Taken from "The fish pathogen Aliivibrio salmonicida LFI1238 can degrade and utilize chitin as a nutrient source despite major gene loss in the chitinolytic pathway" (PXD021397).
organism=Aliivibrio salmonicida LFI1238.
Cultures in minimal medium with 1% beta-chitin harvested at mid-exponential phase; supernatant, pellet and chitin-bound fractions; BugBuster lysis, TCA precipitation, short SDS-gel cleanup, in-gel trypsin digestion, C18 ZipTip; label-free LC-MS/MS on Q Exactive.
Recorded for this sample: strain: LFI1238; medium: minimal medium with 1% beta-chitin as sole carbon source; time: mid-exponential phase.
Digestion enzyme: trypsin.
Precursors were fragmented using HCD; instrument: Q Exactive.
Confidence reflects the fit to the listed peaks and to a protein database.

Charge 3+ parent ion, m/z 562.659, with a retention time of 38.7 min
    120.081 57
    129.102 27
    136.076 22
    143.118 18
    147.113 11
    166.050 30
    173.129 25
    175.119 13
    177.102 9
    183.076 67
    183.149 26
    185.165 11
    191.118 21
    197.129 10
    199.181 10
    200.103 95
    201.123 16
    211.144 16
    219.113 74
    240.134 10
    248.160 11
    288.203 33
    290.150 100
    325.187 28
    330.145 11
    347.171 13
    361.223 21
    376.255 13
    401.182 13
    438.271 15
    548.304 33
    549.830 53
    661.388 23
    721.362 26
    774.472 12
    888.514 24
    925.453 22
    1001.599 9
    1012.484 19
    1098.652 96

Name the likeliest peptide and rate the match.
- AQFAAVPLNLLGDKTK: 0.99

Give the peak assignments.
120.081  immonium F
129.102  y1-18
147.113  y1
183.076  b2-17
183.149  internal PL-28
191.118  internal FA-28
197.129  internal VP
200.103  b2
211.144  internal PL
219.113  internal FA
248.160  y2
290.150  internal FAA
325.187  internal PLN
330.145  b3-17
347.171  b3
376.255  y3
401.182  b4-17
438.271  internal PLNL
548.304  y5
549.830  y10^2+
661.388  y6
774.472  y7
888.514  y8
1001.599  y9
1098.652  y10

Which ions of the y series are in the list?
y1, y2, y3, y5, y6, y7, y8, y9 and y10.

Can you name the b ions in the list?
b2 and b3.